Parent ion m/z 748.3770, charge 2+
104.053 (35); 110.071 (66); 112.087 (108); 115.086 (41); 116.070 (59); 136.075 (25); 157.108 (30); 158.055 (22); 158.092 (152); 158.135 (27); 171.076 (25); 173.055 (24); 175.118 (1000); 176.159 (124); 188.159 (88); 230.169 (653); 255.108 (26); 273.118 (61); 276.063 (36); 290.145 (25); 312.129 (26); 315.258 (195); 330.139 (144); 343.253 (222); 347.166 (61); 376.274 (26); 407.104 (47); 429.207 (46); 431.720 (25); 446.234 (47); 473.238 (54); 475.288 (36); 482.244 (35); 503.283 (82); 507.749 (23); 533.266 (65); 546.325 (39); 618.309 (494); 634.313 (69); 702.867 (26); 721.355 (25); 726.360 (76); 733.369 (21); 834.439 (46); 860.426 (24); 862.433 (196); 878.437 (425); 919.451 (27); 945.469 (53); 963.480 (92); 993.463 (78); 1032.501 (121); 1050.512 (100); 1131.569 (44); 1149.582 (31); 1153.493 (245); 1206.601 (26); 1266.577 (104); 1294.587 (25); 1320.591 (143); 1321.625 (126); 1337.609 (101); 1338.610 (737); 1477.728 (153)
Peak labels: y1 at 175.118, whole tag at 230.169, b3 at 618.309, y8 at 878.437, y10 at 1153.493, b1 at 343.253, b5 at 862.433, a1 at 315.258, y1-NH3 at 158.092, y3-NH3 at 330.139, b10 at 1321.625, b7-H2O at 1032.501, imm(R-NH3) at 112.087, b7 at 1050.512, b6 at 963.480, b2 at 503.283, y9 at 993.463, y6 at 634.313, y5 at 533.266, y3 at 347.166, y2-NH3 at 273.118, b6-H2O at 945.469, y4 at 446.234, int. C[Carbamidomethyl]DM at 407.104, a5 at 834.439, y4-NH3 at 429.207, b8-H2O at 1131.569, int. C[Carbamidomethyl]D at 276.063, a2 at 475.288, imm(M) at 104.053, b8 at 1149.582, y1-H2O at 157.108, b9 at 1206.601, y2 at 290.145, int. GD at 173.055, y8-H2O at 860.426
Interpretation: [TMT6plex]-LC[Carbamidomethyl]DMLTSVGDR (firm)
Mods: a TMT 6/10/11-plex tag on the N-terminus and carbamidomethylation on C2
Monoisotopic mass: 1494.7373 Da
Bonds covered: 9 of 10
Order not shown by the fragments: M4-L5

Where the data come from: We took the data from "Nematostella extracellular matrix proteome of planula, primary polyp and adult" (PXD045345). The sample was obtained from Nematostella vectensis. Sample details: material: decellularized mesoglea (extracellular matrix). The peptides come from proteins digested with trypsin. The data come from Q Exactive.